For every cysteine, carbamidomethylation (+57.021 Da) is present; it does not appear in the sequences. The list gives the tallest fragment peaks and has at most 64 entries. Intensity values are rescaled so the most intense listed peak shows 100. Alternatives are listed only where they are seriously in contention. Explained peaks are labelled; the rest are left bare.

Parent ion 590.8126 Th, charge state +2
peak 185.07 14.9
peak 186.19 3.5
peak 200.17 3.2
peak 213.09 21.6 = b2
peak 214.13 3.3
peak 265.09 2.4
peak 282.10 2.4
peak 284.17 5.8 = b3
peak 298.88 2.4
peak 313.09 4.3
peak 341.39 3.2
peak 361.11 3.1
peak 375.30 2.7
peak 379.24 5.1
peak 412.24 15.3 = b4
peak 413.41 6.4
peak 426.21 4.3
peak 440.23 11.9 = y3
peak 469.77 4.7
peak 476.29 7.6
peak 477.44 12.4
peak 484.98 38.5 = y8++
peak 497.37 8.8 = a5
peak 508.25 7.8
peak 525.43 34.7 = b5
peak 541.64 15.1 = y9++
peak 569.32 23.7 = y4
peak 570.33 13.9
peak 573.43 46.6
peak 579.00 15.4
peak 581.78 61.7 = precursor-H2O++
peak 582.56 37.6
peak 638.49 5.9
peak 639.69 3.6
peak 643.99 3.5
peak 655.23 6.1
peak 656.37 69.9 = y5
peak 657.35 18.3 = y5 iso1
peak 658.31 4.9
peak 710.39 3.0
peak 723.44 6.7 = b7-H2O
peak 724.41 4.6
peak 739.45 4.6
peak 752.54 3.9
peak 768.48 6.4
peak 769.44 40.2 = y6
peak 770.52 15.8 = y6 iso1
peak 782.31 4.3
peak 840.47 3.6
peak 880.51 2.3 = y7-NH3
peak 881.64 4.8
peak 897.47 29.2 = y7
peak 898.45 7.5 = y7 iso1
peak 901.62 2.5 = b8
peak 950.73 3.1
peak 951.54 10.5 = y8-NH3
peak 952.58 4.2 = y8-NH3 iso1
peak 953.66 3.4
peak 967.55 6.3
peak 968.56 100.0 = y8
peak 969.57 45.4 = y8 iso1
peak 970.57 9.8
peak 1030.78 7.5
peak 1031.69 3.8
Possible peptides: {"VIAQLSECEK(+4)": 0.99}
PTMs: a SILAC label on K10; Monoisotopic mass: 1179.6107 Da; Share of listed intensity explained: 66%; Bond coverage: 8 of 9; From protein: DNA repair protein RAD50 (RAD50, Q92878); Position in protein: 983-992; Neutral mass: 1179.611 Da; Order not fixed by the main ion series: E9-K10

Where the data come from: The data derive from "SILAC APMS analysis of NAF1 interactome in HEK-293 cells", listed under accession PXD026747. Derived from Homo sapiens. The sample: strain: Flp-In T-REx 293; material: cells; time: 3 h induction. The peptides result from digestion with trypsin. Run on LTQ Orbitrap Elite. Low-resolution MS/MS; allow 0.5 m/z on fragment masses.